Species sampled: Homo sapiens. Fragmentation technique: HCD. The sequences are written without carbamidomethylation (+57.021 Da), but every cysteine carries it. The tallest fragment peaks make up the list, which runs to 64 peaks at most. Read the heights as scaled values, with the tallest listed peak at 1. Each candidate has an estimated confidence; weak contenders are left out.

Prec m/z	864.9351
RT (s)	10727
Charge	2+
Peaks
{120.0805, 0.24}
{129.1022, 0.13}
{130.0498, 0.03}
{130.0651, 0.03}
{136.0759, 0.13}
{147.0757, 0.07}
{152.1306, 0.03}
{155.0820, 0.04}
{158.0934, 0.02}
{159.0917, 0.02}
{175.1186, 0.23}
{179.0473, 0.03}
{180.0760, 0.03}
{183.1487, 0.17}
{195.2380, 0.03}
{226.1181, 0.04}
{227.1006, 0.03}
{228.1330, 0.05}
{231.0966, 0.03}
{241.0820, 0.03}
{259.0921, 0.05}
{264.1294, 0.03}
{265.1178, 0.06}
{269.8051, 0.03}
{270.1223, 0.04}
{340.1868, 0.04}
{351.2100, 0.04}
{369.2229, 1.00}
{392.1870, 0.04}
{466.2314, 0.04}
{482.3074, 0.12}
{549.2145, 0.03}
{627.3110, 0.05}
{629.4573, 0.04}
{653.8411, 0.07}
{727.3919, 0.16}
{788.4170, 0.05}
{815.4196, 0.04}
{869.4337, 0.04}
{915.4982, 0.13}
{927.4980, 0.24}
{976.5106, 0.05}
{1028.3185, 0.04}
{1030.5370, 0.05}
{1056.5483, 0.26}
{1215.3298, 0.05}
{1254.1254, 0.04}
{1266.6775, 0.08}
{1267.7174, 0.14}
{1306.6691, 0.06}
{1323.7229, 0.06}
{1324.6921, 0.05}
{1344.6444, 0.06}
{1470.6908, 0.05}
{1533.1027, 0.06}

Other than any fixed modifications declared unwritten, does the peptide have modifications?
No reportable modification.

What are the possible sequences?
EEFGPIESINMIPPR - very high

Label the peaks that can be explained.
{"F immonium": 120.08, "int GP": 155.08, "y1-NH3+": 158.09, "y1+": 175.12, "int IN": 228.13, "a2+": 231.10, "b2-H2O+": 241.08, "b2+": 259.09, "int PIE": 340.19, "y3+": 369.22, "y4+": 482.31, "y12-NH3++": 653.84, "y6+": 727.39, "y8+": 927.50, "y9+": 1056.55, "y11+": 1266.68, "y12-NH3+": 1306.67, "y12+": 1323.72}

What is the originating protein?
SR-related and CTD-associated factor 4 (SCAF4, O95104), residues 529 to 543.

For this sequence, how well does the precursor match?
Theoretical m/z 864.9349; mass error +0.2 ppm.

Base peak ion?
At m/z 369.2229: y3+, corresponding to the last 3 residues (PPR), charge 1+.